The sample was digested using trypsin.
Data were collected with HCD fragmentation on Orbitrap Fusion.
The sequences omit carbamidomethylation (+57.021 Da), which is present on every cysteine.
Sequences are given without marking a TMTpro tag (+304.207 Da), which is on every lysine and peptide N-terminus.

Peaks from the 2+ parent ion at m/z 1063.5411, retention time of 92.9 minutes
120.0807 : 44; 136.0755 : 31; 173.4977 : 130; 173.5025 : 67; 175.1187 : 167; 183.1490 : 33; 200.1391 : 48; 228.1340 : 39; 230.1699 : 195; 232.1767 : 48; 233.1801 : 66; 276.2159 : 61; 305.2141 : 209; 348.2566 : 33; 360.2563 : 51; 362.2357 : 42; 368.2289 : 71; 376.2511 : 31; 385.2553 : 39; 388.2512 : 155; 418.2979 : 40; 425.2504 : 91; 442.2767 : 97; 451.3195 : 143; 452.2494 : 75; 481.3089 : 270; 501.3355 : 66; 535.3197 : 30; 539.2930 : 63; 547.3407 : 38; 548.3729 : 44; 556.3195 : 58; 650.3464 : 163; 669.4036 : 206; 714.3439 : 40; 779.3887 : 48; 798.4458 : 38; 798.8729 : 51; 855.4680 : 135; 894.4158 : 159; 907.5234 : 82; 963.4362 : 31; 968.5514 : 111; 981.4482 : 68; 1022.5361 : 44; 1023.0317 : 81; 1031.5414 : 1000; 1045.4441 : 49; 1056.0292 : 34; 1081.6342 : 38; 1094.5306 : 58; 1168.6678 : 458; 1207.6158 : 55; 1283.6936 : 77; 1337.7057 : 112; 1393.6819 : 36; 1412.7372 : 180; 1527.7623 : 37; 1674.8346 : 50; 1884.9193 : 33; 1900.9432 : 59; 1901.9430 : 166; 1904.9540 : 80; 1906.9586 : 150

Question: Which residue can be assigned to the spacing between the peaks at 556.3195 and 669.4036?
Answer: That is a gap of 113.0841, so it matches leucine or isoleucine (L/I) (residue mass 113.0841).

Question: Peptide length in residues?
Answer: 16 residues in total.

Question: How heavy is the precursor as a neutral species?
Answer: Mass (neutral) 2125.068 Da, computed as (m/z − 1.00728) × 2.

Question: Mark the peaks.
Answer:
imm F	120.08
y1	175.12
whole tag	305.21
y3-NH3	368.23
y3	385.26
y4-NH3	425.25
y4	442.28
b1	452.25
b2-CH4SO	535.32
y5-NH3	539.29
y5	556.32
b3-CH4SO	650.35
y6	669.40
b3	714.34
b4-CH4SO	779.39
y7	798.45
y8	855.47
b5-CH4SO	894.42
y9	968.55
b6-CH4SO	981.45
prec-CH4SO^2	1031.54
b6	1045.44
y10	1081.63
b7-CH4SO	1094.53
y11	1168.67
b8-CH4SO	1207.62
y12	1283.69
b10-CH4SO	1393.68
y13	1412.74
y14	1527.76
y15	1674.83

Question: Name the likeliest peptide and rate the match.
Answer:
1. M(ox)FDEDSILGELNGPLR 99%

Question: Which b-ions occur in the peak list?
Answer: b1, b3 and b6.

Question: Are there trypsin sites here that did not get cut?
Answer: None.